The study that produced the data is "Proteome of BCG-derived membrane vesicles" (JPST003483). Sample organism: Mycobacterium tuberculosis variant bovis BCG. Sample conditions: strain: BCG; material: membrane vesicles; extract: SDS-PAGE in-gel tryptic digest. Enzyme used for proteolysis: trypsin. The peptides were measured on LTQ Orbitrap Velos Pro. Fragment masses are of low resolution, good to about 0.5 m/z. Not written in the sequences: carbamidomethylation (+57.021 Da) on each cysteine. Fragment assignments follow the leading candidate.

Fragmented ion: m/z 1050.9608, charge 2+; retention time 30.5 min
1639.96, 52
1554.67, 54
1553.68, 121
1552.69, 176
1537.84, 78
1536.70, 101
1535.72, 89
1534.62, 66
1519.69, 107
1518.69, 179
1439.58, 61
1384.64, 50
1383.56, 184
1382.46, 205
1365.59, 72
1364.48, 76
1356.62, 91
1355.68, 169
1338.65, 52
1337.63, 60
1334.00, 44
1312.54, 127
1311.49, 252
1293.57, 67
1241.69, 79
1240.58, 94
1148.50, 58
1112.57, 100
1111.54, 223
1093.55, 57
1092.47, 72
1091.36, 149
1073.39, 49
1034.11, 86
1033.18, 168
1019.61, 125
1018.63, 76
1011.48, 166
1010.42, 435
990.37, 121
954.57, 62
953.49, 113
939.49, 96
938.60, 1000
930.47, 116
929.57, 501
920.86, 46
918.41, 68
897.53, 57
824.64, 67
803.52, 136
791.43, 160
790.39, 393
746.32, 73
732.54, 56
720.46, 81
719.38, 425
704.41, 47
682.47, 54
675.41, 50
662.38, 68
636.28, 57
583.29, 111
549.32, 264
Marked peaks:
y5	549.32
b6	583.29
y6	662.38
y7	719.38
y7 iso1	720.46
b7	746.32
y8	790.39
y8 iso1	791.43
y17-H2O 2+	929.57
y17 2+	938.60
y9	953.49
y9 iso1	954.57
b9	990.37
y10	1010.42
y10 iso1	1011.48
b10-H2O	1073.39
b10	1091.36
b10 iso1	1092.47
y11	1111.54
y11 iso1	1112.57
b11	1148.50
y12	1240.58
y12 iso1	1241.69
b12-H2O	1293.57
b12	1311.49
b12 iso1	1312.54
y13-H2O	1337.63
y13	1355.68
y13 iso1	1356.62
b13-H2O	1364.48
b13-H2O iso1	1365.59
b13	1382.46
b13 iso1	1383.56
b14	1439.58
y14	1518.69
y14 iso1	1519.69
b15-H2O	1534.62
b15	1552.69
b15 iso1	1553.68
Proposed sequence: D(-h2o)GAPLM(ox)YDETGYAGLSDTAR (confidence 80%)